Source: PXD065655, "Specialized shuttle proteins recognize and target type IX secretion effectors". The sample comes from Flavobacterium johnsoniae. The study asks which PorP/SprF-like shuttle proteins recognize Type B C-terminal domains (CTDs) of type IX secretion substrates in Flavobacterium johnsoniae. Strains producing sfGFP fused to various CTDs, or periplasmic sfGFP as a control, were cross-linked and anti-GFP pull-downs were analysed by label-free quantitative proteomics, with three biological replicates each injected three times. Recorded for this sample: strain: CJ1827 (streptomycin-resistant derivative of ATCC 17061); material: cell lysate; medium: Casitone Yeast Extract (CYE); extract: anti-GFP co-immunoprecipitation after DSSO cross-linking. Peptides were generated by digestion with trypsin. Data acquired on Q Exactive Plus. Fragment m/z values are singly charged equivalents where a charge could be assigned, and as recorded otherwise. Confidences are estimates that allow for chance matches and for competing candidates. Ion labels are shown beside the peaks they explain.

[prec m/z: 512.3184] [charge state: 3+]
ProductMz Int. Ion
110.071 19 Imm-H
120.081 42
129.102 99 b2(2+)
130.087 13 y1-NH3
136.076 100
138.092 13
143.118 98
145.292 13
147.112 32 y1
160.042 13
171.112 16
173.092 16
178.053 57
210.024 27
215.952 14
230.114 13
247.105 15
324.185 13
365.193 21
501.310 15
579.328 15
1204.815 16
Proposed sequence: KKPAGSHQLISKIK
Conf.: 60%
Runners-up: anything else, 40%
Observed mass: 1533.933 Da